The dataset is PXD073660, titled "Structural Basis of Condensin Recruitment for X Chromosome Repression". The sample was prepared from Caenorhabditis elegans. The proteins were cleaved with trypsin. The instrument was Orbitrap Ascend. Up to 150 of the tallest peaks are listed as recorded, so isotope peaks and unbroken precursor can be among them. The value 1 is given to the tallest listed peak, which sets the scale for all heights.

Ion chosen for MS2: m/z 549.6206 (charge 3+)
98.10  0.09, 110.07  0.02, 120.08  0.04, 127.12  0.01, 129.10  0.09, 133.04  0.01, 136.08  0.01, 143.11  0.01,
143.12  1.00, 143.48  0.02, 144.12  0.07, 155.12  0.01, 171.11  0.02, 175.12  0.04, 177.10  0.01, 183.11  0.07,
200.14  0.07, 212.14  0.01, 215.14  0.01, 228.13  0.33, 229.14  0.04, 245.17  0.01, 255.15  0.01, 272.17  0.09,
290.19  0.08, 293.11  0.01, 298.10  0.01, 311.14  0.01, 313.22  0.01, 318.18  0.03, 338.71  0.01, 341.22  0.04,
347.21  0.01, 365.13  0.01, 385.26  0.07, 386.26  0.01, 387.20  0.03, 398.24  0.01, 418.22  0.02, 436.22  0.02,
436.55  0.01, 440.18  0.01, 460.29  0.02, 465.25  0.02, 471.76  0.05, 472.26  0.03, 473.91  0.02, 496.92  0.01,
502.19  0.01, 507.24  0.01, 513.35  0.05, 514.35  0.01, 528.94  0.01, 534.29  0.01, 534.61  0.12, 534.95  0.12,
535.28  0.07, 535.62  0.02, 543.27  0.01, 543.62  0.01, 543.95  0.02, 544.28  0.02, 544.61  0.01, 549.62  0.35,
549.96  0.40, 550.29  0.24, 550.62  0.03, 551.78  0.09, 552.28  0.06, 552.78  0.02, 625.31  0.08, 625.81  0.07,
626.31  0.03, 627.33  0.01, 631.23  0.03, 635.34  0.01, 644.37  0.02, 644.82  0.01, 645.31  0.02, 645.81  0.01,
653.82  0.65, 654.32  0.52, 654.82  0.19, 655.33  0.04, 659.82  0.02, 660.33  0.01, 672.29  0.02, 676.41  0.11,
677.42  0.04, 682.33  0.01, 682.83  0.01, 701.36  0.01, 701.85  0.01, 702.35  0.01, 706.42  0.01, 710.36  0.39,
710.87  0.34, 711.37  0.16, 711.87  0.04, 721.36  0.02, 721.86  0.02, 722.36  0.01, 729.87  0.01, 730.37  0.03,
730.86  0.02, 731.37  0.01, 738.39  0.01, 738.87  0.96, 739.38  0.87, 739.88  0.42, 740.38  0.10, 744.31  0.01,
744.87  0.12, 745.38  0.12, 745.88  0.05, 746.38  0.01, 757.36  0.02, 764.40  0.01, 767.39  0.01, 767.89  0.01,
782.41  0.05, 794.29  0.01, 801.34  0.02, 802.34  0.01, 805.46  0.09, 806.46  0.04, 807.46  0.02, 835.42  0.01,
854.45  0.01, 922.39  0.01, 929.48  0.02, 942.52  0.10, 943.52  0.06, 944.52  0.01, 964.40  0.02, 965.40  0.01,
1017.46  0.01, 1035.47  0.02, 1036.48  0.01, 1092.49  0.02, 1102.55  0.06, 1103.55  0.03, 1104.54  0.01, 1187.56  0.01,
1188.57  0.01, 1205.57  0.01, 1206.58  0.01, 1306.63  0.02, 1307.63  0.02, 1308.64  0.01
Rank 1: [+57.0215]-IGIGFC[+57.0215]HEYKLPR (prob. 80%)
Assigned peaks:
143.12	a1
738.87	y12²⁺
739.38	y12²⁺ 13C
653.82	y10²⁺
654.32	y10²⁺ 13C
739.88	y12²⁺ 13C2
549.96	precursor³⁺ 13C
710.36	y11²⁺
549.62	precursor³⁺
710.87	y11²⁺ 13C
228.13	b2
550.29	precursor³⁺ 13C2
654.82	y10²⁺ 13C2
711.37	y11²⁺ 13C2
676.41	y5
942.52	y7
740.38	y12²⁺ 13C3
272.17	y2
805.46	y6
551.78	y8²⁺
625.31	y9²⁺
144.12	a1 13C
200.14	a2
385.26	y3
625.81	y9²⁺ 13C
1102.55	y8
943.52	y7 13C
552.28	y8²⁺ 13C
471.76	y7²⁺
513.35	y4
655.33	y10²⁺ 13C3
806.46	y6 13C
677.42	y5 13C
120.08	immonium F
711.87	y11²⁺ 13C3
175.12	y1
229.14	b2 13C
341.22	b3
550.62	precursor³⁺ 13C3
1103.55	y8 13C
318.18	internal-IGF
626.31	y9²⁺ 13C2
730.37	y12-NH3²⁺
472.26	y7²⁺ 13C
543.95	precursor-NH3³⁺
544.28	precursor-NH3³⁺ 13C
473.91	y11³⁺
110.07	immonium H
171.11	b1
1307.63	y10 13C
645.31	y10-NH3²⁺
730.86	y12-NH3²⁺ 13C
436.22	y10³⁺
1306.63	y10
552.78	y8²⁺ 13C2
807.46	y6 13C2
729.87	y12-H2O²⁺
133.04	immonium C(cam)
514.35	y4 13C
136.08	immonium Y
313.22	a3
944.52	y7 13C2
386.26	y3 13C
298.10	internal-C[+57.0215]H
255.15	y2-NH3
544.61	precursor-NH3³⁺ 13C2
543.62	precursor-H2O³⁺
338.71	y5²⁺
644.82	y10-H2O²⁺
365.13	internal-GFC[+57.0215]
701.36	y11-H2O²⁺
398.24	b4
701.85	y11-H2O²⁺ 13C
502.19	internal-GFC[+57.0215]H
293.11	internal-EY
534.29	internal-EYKL
645.81	y10-NH3²⁺ 13C
436.55	y10³⁺ 13C
1308.64	y10 13C2
702.35	y11-H2O²⁺ 13C2
731.37	y12-NH3²⁺ 13C2